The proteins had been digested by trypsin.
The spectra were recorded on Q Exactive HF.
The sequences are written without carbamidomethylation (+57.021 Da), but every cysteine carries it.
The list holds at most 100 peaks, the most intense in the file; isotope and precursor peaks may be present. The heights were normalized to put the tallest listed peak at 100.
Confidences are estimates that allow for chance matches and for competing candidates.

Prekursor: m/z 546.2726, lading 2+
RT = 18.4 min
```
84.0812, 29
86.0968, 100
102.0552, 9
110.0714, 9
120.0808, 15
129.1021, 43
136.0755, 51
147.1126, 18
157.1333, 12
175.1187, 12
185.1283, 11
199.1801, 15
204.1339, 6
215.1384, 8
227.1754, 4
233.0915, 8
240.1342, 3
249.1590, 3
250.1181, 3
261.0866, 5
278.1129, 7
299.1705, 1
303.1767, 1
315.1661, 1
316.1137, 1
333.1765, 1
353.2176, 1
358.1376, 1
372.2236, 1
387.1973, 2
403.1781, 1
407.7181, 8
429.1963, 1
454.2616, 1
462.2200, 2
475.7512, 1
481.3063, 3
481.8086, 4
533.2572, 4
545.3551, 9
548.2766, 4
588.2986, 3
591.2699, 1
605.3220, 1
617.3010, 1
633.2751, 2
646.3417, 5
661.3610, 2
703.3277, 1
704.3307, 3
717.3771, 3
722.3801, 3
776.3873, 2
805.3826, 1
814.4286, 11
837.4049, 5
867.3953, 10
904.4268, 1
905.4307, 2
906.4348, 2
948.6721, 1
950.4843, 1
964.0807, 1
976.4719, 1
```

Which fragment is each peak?
147.1126 y1+, 204.1339 y2+, 333.1765 y3+, 462.2200 y4+, 533.2572 y5+, 646.3417 y6+, 717.3771 y7+, 814.4286 y8+, 407.7181 y8++, 278.1129 b2+, 129.1021 y1-H2O+, 315.1661 y3-H2O+, 261.0866 b2-NH3+, 358.1376 b3-NH3+, 250.1181 a2+, 157.1333 int AL-CO, 185.1283 int AL, 316.1137 int EEG, 353.2176 int PALA, 84.0812 immonium K-NH3, 86.0968 immonium L/I, 102.0552 immonium E, 136.0755 immonium Y

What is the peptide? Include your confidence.
YNPALAEEGK
Confidence: 99%

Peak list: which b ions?
b2.

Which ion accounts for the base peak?
That's immonium L/I at m/z 86.0968, in other words the immonium ion of leucine or isoleucine.

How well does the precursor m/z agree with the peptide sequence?
m/z (calc) = 546.2720; error = +1.1 ppm.

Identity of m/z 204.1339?
Ion y2+ is the peak at m/z 204.1339: the last 2 residues (GK), charge 1+.